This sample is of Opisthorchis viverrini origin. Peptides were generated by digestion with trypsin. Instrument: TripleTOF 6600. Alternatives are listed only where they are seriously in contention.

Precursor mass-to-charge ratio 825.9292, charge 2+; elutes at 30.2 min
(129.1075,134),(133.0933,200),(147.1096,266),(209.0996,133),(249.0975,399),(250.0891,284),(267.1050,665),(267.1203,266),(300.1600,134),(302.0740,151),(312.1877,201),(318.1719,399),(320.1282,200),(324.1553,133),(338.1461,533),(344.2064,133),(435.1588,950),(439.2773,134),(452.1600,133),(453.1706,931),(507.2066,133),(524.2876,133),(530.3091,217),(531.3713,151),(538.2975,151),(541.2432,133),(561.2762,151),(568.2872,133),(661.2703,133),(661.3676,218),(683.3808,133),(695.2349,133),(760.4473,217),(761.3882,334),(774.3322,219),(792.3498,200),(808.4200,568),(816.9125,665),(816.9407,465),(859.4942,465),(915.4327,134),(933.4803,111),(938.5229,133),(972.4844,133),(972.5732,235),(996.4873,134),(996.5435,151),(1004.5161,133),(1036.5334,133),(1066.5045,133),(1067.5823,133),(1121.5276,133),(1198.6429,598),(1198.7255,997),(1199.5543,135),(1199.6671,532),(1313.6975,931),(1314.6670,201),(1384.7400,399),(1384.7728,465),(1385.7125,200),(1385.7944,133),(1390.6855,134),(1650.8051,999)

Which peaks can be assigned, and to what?
147.11 → y1
318.17 → y3
661.37 → y6
760.45 → y7
859.49 → y8
972.57 → y9
1313.70 → y12
1384.74 → y13
267.11 → b2
338.15 → b3
453.17 → b4
792.35 → b7
1121.53 → b10
561.28 → b10++
1390.69 → b13
249.10 → b2-H2O
320.13 → b3-H2O
435.16 → b4-H2O
661.27 → b6-H2O
774.33 → b7-H2O
972.48 → b9-H2O
816.91 → p-H2O++

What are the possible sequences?
1. EHADPEIVVMLVGNK [firm]

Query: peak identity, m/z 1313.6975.
At m/z 1313.6975: y12, corresponding to the last 12 residues (DPEIVVMLVGNK), charge 1+.